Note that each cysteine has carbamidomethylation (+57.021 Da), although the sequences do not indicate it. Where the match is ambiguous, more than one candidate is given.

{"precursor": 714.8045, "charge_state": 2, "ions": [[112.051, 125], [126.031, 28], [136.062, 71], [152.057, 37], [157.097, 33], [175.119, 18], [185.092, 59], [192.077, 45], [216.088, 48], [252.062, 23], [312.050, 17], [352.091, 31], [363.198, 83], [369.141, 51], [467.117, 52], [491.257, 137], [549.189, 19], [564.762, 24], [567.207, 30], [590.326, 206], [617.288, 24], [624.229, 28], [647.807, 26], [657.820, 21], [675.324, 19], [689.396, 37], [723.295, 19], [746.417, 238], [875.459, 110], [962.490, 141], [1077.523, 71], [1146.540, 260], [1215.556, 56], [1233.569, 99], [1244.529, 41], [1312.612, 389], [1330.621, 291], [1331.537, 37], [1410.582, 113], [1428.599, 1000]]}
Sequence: PSS(+79.97)DSEGVVQTSR
Assignment confidence: 0.99
Bonds covered: 11 of 12
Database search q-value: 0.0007
Protein match: MI domain-containing protein (A0A913XND8)
Residues: 2-14
Organism: Exaiptasia diaphana
Observed mass: 1427.594 Da
Order taken from the database: T11-S12
Peak assignments: 157.097: a2 | 175.119: y1 | 185.092: b2 | 352.091: b3 | 363.198: y3 | 369.141: b4-H3PO4 | 467.117: b4 | 491.257: y4 | 590.326: y5 | 617.288: y12-H3PO4^2 | 689.396: y6 | 746.417: y7 | 875.459: y8 | 962.490: y9 | 1077.523: y10 | 1146.540: y11-H3PO4 | 1233.569: y12-H3PO4 | 1331.537: y12 | 1428.599: precursor

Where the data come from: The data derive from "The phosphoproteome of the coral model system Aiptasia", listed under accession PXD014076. Derived from Exaiptasia diaphana. Experimental condition: material: whole anemones; extract: TiO2 phosphopeptide enrichment after high pH fractionation. Enzyme: trypsin. The peak lists were processed by MaxQuant, which moves fragments of known charge to their 1+ m/z.